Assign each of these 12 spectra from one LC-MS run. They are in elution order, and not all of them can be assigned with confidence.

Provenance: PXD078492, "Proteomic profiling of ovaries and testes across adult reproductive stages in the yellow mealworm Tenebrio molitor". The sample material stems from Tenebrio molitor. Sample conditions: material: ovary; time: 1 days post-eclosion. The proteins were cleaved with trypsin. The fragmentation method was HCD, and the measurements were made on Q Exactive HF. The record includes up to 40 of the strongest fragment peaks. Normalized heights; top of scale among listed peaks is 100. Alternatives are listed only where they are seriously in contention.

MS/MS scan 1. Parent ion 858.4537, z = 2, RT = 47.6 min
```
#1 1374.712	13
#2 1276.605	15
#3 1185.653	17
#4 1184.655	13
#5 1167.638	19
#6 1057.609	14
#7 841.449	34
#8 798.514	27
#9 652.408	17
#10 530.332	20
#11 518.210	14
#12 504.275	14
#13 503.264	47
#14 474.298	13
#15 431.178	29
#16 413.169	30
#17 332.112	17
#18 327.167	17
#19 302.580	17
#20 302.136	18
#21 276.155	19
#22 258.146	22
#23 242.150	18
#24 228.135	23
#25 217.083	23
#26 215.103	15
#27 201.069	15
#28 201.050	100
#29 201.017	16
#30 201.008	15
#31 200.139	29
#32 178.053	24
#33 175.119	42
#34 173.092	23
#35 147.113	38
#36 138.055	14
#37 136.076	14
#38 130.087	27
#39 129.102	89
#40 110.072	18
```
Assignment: VDSEVQEEPVKVVEK at M+2
Chance of being right: 99%
Marked peaks: 129.10: y1-H2O; 130.09: y1-NH3; 147.11: y1; 215.10: b2; 258.15: y2-H2O; 276.16: y2; 302.14: b3; 332.11: int DSE; 413.17: b4-H2O; 431.18: b4; 474.30: y4; 652.41: int PVKVVE; 798.51: y7; 1167.64: y10-NH3; 1184.66: y10; 1185.65: y10 iso1

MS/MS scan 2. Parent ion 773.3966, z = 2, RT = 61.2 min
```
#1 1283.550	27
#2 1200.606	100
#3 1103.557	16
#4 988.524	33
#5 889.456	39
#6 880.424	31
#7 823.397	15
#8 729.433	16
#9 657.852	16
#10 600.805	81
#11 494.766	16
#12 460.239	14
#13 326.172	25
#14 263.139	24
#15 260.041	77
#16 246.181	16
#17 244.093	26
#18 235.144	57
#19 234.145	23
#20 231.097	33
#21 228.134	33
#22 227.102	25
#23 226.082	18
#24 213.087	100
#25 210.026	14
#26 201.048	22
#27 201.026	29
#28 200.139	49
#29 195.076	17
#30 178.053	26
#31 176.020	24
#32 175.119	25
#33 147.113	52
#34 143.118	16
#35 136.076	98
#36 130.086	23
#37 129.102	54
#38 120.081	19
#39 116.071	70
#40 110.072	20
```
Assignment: ETLPDVC[+57.0215]LRPESK at M+2
Chance of being right: 99%
Marked peaks: 129.10: y1-H2O; 130.09: y1-NH3; 147.11: y1; 213.09: b2-H2O; 227.10: int PE; 231.10: b2; 234.15: y2; 326.17: b3-H2O; 460.24: y4; 494.77: y8²⁺; 600.81: y10²⁺; 729.43: y6; 889.46: y7; 988.52: y8; 1103.56: y9; 1200.61: y10

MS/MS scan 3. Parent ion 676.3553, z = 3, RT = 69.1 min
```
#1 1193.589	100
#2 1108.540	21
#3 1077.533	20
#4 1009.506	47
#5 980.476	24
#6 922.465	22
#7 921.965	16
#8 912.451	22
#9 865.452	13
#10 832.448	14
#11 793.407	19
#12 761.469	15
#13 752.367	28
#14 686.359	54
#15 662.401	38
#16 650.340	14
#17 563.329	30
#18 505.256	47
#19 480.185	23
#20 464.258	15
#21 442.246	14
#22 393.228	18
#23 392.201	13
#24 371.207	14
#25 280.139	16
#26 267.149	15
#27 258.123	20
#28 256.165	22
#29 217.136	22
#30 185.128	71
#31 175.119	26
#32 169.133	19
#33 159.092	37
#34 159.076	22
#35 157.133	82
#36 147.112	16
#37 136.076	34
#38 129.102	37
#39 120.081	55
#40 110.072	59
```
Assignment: ALAWIAAHP[+15.9949]APPEPQQGTR
Chance of being right: 40%
Marked peaks: 110.07: immonium H; 157.13: a2; 159.08: int GT; 159.09: immonium W; 175.12: y1; 185.13: b2; 256.17: b3; 258.12: int AW; 280.14: int AAH; 371.21: int LAW; 442.25: b4; 505.26: y9²⁺; 686.36: y6; 793.41: y15²⁺; 912.45: y8; 921.97: y17²⁺; 922.47: y17²⁺ iso1; 1009.51: y9; 1193.59: y11

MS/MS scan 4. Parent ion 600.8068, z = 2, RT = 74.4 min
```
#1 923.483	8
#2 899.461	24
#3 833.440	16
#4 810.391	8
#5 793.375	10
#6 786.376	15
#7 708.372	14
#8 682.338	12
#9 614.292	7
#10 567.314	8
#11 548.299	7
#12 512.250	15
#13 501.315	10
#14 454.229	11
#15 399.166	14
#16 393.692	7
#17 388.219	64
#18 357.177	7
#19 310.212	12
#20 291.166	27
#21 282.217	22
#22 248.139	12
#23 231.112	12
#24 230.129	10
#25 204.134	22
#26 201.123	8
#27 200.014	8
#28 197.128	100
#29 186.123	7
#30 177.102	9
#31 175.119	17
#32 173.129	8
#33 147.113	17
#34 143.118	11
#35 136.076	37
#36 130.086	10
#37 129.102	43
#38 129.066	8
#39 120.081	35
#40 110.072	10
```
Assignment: QFIQDLYSGK at M+2
Chance of being right: 90%
Marked peaks: 120.08: immonium F; 129.10: y1-H2O; 130.09: y1-NH3; 136.08: immonium Y; 147.11: y1; 186.12: y2-H2O; 204.13: y2; 248.14: a2; 291.17: y3; 357.18: int IQD; 454.23: y4; 567.31: y5; 614.29: b5-H2O; 682.34: y6; 793.38: y7-NH3; 810.39: y7; 923.48: y8

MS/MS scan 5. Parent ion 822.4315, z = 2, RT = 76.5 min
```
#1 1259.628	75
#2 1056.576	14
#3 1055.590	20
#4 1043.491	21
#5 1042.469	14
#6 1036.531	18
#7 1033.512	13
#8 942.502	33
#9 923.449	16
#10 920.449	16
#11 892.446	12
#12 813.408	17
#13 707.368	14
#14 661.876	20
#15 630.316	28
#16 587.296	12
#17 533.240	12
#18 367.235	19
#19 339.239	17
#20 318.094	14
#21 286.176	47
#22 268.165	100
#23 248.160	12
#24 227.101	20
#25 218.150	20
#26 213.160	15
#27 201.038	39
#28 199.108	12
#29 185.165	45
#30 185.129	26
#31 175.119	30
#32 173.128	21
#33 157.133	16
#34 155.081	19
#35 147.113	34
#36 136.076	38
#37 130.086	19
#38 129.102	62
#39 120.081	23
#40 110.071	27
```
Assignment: EAGVLHITDTGIGMTK at M+1
Chance of being right: 85%
Marked peaks: 110.07: immonium H; 129.10: y1-H2O; 130.09: y1-NH3; 147.11: y1; 248.16: y2; 587.30: y11²⁺; 707.37: y7; 813.41: precursor-NH3²⁺; 923.45: y9; 1036.53: y10

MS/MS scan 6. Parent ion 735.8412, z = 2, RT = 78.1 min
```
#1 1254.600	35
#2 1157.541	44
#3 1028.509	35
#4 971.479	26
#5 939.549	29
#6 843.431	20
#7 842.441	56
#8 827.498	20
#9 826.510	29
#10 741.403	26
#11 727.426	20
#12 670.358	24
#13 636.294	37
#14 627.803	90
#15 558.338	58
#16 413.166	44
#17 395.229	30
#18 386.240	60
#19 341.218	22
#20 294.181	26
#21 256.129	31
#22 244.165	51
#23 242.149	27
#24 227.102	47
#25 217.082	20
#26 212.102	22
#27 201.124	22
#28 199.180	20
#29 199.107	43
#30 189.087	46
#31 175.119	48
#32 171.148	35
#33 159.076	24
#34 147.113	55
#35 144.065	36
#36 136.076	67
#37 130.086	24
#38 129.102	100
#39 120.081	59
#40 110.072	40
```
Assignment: DTPEE[+57.0215]TAFQTFK
Chance of being right: 40%
Runners-up: DTPE[+57.0215]ETAFQTFK (confidence 35%)
Marked peaks, assuming the first: 120.08: immonium F; 129.10: y1-H2O; 130.09: y1-NH3; 147.11: y1; 189.09: a2; 217.08: b2; 294.18: y2; 395.23: y3; 413.17: int PEE[+57.0215]; 627.80: y10²⁺; 670.36: y5; 842.44: y7; 1028.51: y8; 1157.54: y9; 1254.60: y10

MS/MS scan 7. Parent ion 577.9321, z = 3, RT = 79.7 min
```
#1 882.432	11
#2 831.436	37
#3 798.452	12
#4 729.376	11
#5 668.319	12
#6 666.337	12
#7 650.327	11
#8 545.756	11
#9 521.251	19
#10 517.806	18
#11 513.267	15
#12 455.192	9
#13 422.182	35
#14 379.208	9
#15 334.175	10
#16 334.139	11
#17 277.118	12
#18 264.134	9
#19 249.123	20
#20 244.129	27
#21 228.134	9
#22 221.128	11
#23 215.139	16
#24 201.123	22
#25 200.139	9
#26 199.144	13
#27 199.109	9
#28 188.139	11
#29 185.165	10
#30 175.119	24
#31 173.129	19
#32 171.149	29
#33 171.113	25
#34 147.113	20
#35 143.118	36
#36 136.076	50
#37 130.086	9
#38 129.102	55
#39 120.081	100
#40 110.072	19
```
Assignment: [+57.0215]-AVQSMLDFDFVC[+57.0215]SR
Chance of being right: 20%
Runners-up: AVQSMLDFD[+57.0215]FVC[+57.0215]SR (confidence 5%); AVQSMLD[+57.0215]FDFVC[+57.0215]SR (confidence 5%)
Marked peaks, assuming the first: 120.08: immonium F; 175.12: y1; 200.14: a2; 228.13: b2; 422.18: y3; 521.25: y4; 668.32: y5

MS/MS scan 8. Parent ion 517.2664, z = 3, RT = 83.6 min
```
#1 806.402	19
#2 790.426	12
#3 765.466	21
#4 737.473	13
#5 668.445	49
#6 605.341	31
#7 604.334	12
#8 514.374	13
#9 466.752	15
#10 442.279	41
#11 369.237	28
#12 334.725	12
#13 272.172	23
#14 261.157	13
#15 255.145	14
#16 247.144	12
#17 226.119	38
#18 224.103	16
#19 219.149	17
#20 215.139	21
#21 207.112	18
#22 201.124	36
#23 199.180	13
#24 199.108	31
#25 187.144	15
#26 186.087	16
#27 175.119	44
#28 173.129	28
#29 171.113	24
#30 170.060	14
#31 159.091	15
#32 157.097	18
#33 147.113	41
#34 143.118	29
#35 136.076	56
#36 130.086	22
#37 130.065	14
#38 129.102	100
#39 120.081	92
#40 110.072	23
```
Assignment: LPQADSVSFELTNK at M+1
Chance of being right: 50%
Marked peaks: 120.08: immonium F; 129.10: y1-H2O; 130.09: y1-NH3; 147.11: y1; 261.16: y2; 604.33: y5; 605.34: y5 iso1

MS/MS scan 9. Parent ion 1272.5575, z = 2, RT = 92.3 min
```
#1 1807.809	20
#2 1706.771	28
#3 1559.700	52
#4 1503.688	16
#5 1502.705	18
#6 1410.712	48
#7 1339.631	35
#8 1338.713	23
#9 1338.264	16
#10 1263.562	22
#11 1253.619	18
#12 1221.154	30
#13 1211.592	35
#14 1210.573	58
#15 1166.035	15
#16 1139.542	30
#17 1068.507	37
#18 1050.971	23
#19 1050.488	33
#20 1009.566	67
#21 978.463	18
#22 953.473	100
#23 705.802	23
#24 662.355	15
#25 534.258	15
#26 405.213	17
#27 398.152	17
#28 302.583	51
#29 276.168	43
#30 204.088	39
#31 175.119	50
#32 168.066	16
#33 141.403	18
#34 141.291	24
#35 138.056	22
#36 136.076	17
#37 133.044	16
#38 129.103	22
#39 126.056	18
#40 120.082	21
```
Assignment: VNDDGSFTFGYEAADGSFKEETR at M+2
Chance of being right: 99%
Marked peaks: 120.08: immonium F; 136.08: immonium Y; 175.12: y1; 276.17: y2; 405.21: y3; 534.26: y4; 662.36: y5; 953.47: y8; 1050.49: y9-H2O; 1068.51: y9; 1139.54: y10; 1210.57: y11; 1339.63: y12; 1502.71: y13; 1559.70: y14; 1706.77: y15; 1807.81: y16

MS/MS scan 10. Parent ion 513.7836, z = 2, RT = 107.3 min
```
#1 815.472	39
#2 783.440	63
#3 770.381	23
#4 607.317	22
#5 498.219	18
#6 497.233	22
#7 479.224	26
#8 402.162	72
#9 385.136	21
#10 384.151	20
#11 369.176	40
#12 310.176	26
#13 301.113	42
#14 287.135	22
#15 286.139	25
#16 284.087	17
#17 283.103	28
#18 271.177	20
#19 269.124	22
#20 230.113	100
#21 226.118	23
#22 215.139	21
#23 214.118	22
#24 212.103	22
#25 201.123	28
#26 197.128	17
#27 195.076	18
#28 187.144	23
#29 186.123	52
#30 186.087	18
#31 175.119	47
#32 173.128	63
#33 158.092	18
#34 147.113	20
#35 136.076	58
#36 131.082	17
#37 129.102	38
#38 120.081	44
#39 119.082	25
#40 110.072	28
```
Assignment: [+43.0058]-SIGGVFLYK
Chance of being right: 40%
Marked peaks: 120.08: immonium F; 129.10: y1-H2O; 136.08: immonium Y; 147.11: y1; 226.12: b2-H2O; 310.18: y2; 783.44: y7

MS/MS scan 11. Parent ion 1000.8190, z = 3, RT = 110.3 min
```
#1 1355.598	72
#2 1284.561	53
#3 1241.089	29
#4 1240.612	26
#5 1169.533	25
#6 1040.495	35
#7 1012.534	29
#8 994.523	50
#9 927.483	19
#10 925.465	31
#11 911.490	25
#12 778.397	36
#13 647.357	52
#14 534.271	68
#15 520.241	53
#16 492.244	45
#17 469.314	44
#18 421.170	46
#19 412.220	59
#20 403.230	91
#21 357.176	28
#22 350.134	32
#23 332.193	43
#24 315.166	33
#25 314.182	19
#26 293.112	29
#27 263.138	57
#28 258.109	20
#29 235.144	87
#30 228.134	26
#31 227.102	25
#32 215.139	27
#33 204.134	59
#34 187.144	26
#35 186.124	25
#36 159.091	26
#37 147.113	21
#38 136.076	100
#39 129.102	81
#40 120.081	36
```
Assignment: VYEGAPEGKPSTTLTIADEDFMLMAQGK at M+1
Chance of being right: 99%
Marked peaks: 120.08: immonium F; 129.10: y1-H2O; 136.08: immonium Y; 147.11: y1; 186.12: y2-H2O; 187.14: int TL-CO; 204.13: y2; 215.14: int TL; 227.10: int PE; 235.14: a2; 258.11: int EGA; 263.14: b2; 293.11: int YE; 314.18: y3-H2O; 315.17: y3-NH3; 332.19: y3; 350.13: int YEG; 403.23: y4; 412.22: int PEGK; 421.17: int YEGA; 492.24: a5; 520.24: b5; 534.27: y5; 647.36: y6; 778.40: y7; 925.47: y8; 1040.50: y9; 1169.53: y10; 1240.61: y23²⁺; 1284.56: y11; 1355.60: y12

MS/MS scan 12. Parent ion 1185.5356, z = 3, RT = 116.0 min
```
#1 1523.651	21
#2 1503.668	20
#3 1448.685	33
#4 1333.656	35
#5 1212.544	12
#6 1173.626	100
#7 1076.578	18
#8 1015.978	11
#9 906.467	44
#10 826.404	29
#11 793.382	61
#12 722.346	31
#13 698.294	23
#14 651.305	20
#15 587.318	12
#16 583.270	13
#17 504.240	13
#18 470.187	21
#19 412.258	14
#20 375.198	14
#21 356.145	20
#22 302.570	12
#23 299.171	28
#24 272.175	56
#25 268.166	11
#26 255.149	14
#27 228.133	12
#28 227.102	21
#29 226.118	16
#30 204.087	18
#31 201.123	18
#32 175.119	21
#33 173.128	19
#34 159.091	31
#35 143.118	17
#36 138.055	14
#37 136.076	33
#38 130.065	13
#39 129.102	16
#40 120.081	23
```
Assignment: WIGYDDKDNTWEPEENLDC[+57.0215]PGLIAAFEAER at M+1
Chance of being right: 90%
Marked peaks: 120.08: immonium F; 136.08: immonium Y; 159.09: immonium W; 175.12: y1; 227.10: int EP; 228.13: int NL; 268.17: int PGL; 272.18: a2; 356.15: int EPE; 375.20: y3; 470.19: int PEEN; 504.24: y4; 583.27: int PEENL; 587.32: y11²⁺; 651.31: y5; 698.29: int PEENLD; 722.35: y6; 793.38: y7; 906.47: y8; 1015.98: y18²⁺; 1076.58: y10; 1173.63: y11; 1333.66: y12; 1448.69: y13; 1523.65: b12